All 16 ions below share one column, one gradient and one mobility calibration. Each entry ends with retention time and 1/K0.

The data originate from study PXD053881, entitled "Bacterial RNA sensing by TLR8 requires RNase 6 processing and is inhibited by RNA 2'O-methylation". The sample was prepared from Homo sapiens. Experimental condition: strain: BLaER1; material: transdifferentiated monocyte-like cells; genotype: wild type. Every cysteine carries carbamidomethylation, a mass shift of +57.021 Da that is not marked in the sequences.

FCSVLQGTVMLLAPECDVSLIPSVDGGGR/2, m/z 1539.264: 93.0 min, 1/K0 1.465
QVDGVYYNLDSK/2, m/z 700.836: 40.4 min, 1/K0 0.964
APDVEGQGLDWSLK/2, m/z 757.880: 64.7 min, 1/K0 0.991
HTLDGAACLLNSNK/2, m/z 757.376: 34.7 min, 1/K0 1.018
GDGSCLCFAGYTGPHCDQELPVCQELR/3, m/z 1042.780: 70.9 min, 1/K0 0.988
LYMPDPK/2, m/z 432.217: 16.2 min, 1/K0 0.770
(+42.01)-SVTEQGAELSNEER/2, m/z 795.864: 25.0 min, 1/K0 1.002
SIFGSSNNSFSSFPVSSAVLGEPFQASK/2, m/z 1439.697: 87.8 min, 1/K0 1.395
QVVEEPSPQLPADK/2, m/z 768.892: 37.2 min, 1/K0 1.002
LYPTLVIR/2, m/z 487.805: 56.5 min, 1/K0 0.835
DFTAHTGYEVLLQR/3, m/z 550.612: 62.7 min, 1/K0 0.832
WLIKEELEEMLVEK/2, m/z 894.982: 84.1 min, 1/K0 1.132
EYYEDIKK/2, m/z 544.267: 12.6 min, 1/K0 0.868
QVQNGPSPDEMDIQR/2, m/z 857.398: 32.1 min, 1/K0 1.049
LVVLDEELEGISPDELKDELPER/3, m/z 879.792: 83.8 min, 1/K0 0.995
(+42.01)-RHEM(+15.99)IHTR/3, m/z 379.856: 4.8 min, 1/K0 0.739